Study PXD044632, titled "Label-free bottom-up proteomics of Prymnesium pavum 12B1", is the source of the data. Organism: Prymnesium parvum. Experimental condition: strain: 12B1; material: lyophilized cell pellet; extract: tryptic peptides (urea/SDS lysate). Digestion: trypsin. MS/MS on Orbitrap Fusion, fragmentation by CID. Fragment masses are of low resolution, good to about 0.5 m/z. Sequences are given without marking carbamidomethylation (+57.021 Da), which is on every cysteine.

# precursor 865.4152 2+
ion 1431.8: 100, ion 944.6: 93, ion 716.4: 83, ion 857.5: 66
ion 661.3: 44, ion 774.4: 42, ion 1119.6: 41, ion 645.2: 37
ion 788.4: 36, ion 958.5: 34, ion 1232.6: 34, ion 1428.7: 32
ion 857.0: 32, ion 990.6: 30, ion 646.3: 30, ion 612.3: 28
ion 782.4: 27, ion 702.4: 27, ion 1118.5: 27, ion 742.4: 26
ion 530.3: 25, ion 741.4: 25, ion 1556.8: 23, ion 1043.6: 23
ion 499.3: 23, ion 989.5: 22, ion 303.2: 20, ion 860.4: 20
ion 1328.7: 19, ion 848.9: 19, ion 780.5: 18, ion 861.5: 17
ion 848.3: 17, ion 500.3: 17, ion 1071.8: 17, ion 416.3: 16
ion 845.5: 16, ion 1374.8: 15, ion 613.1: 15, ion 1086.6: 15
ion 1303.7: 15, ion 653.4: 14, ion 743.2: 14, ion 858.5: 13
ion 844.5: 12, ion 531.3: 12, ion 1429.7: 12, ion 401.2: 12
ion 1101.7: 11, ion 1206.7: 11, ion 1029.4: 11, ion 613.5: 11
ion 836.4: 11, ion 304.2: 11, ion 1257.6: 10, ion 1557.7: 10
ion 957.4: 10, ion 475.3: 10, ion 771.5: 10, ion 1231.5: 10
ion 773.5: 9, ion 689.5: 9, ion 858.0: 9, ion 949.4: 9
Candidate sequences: {"DLQAALEESQDNLQR": 0.99}
Modifications: none
Molecular formula: C70H116N22O29
Theoretical neutral mass: 1728.8279 Da
Mass error: -6.9 ppm
Share of listed intensity explained: 19%
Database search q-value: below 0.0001
Protein match: peptidylprolyl isomerase (AB1Y20_021047, A0AB34JJ14)
Position in protein: 84-98
Protein's organism: Prymnesium parvum
Stretches of unproven order: D1-A5, Q14-R15
Annotation:
645.2 y5
612.3 b6
1118.5 y9
530.3 y4
741.4 b7
499.3 b5
989.5 y8
303.2 y2
860.4 y7
416.3 y3
531.3 y4 13C
957.4 b9
1231.5 y10
773.5 y6